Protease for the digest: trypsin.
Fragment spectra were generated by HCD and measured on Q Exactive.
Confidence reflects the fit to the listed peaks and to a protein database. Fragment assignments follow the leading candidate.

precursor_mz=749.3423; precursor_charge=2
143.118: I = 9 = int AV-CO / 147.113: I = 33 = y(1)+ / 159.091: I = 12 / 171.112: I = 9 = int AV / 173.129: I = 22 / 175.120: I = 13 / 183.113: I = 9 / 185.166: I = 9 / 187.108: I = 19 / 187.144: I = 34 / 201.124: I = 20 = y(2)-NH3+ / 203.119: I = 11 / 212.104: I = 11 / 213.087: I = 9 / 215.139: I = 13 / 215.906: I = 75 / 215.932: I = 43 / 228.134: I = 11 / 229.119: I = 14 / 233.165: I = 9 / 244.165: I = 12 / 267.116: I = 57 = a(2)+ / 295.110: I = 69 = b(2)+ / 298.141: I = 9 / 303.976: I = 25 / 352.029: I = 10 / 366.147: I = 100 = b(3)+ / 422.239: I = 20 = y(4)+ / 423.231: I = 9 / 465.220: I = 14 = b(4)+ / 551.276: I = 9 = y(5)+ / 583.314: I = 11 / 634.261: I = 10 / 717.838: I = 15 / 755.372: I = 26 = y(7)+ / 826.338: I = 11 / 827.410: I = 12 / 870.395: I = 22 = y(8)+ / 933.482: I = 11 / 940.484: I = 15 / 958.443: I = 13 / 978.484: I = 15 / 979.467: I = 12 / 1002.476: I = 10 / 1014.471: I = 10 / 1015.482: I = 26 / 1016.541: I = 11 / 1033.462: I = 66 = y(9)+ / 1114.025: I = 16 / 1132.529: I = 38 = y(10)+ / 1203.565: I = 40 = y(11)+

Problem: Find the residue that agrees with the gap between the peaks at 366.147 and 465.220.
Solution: Observed difference: 99.073. Matching residue: valine (V). Residue mass: 99.068.

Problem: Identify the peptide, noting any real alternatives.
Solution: M[Oxidation]FAVYDGFEGFAK
Probability correct: 0.99

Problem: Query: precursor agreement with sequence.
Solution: theoretical_mz=749.3396; error=+3.6 ppm.

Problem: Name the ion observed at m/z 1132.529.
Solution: The ion observed at m/z 1132.529 is y(10)+. It represents the last 10 residues (VYDGFEGFAK), charge 1+.

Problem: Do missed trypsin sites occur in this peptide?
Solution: None present.